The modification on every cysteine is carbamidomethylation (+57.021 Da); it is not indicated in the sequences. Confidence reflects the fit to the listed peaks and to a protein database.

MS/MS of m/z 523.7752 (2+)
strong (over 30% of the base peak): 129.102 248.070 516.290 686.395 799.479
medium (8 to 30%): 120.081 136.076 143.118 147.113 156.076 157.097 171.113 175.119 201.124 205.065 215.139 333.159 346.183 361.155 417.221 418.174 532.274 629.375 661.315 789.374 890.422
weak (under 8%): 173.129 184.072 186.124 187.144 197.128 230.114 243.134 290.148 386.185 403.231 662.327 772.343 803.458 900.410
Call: (carb)-GM(ox)IGIVAGGGR
Estimated confidence: 90%
PTMs: carbamylation on the N-terminus and oxidation on M2 | Chemical formula: C42H75N15O14S | Monoisotopic mass: 1045.5339 Da | Precursor mass error: +1.9 ppm | Bonds covered: 7 of 10 | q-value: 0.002 | Protein match: 60S ribosomal protein L2 (RPL2, A0ABP0B1L6) | Position in protein: 164-174 | Measured neutral mass: 1045.536 Da
Fragment ions: b2 248.070, y8 686.395, y6 516.290, y9 799.479, y5 417.221, internal IG-CO 143.118, b4 418.174, y1 175.119, y7 629.375, y4 346.183, b3 361.155, internal IG 171.113, a3 333.159, b2-CH4SO 184.072

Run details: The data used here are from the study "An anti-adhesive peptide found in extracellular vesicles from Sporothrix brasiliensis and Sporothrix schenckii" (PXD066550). The sample was sourced from Sporothrix sp. Proteins were digested with trypsin. The fragmentation method was HCD, and the measurements were made on Orbitrap Exploris 480.